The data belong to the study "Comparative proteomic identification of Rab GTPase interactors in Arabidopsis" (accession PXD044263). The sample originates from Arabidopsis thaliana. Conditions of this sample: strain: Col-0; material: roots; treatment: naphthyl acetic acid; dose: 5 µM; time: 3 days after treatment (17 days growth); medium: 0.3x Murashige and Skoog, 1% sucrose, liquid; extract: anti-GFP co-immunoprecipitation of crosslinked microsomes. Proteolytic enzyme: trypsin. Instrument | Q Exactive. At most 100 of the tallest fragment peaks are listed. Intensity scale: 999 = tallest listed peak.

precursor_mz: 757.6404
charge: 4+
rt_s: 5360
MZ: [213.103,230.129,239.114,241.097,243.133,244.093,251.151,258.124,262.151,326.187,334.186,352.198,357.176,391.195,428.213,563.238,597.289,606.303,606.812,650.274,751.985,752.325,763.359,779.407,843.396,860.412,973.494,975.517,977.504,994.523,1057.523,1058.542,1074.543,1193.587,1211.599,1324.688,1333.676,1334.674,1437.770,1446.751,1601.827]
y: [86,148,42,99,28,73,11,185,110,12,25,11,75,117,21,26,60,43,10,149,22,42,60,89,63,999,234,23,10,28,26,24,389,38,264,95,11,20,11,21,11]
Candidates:
* WAIENLADKGDTIYIIHTLPLSGDESR: 90%
Mods: none
Molecular formula: C135H211N35O44
Monoisotopic mass: 3026.5349 Da
Mass error: -0.8 ppm
Matched intensity: 84%
Bond coverage: 12 of 26
Neutral mass: 3026.532 Da
Order taken from the database: W1-A2, I3-Y14, G23-D24, S26-R27
Matched peaks: a2 = 230.13, HT internal = 239.11, IE internal = 243.13, EN internal = 244.09, IH internal = 251.15, b2 = 258.12, y2 = 262.15, IHT-H2O internal = 334.19, IHT internal = 352.20, IEN internal = 357.18, y3 = 391.20, AIEN internal = 428.21, y5 = 563.24, y11 2+ = 606.30, y6 = 650.27, y7 = 763.36, y8 = 860.41, y9 = 973.49, b17 2+ = 977.50, y10-NH3 = 1057.52, y10 = 1074.54, y11-H2O = 1193.59, y11 = 1211.60, y12 = 1324.69, y13 = 1437.77